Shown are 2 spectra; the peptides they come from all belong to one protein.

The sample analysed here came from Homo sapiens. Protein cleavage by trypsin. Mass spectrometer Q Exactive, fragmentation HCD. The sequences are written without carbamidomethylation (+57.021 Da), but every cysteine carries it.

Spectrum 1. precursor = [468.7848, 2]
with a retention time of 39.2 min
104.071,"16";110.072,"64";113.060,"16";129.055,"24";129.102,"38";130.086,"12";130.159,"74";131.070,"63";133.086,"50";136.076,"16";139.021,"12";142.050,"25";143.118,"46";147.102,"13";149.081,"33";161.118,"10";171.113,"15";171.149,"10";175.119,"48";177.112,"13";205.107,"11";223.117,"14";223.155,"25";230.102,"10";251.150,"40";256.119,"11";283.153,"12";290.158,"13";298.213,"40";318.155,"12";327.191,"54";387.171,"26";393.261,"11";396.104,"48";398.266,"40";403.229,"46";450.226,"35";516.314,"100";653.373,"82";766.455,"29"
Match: GLLHILDR
Confidence in the match: 99%
Other possibilities: none in contention
Ions assigned: 110.072 (Imm-H); 143.118 (a(2)); 171.113 (b(2)); 175.119 (y(1)); 327.191 (y(5) 2+); 403.229 (y(3)); 516.314 (y(4)); 653.373 (y(5)); 766.455 (y(6))

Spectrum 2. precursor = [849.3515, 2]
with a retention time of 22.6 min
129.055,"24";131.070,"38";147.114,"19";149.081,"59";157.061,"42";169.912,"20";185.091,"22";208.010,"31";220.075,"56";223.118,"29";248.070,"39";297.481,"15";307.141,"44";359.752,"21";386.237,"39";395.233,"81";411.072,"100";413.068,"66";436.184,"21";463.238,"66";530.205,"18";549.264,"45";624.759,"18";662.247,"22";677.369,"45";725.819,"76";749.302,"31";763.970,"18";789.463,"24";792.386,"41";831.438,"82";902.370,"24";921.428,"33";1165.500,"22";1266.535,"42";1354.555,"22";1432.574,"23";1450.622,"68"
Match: CSPSTEDEN[+0.9840]KLECK
Confidence in the match: 95%
Other possibilities: none in contention
Ions assigned: 147.114 (y(1)); 220.075 (a(2)); 248.070 (b(2)); 307.141 (y(2)); 436.184 (y(3)); 530.205 (int(PSTED)); 549.264 (y(4)); 624.759 (y(10)-H2O 2+); 662.247 (b(6)); 677.369 (y(5)); 725.819 (y(12) 2+); 792.386 (y(6)); 921.428 (y(7)); 1165.500 (y(9)); 1266.535 (y(10)); 1450.622 (y(12))

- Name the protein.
  Stabilin-2 (STAB2, Q8WWQ8).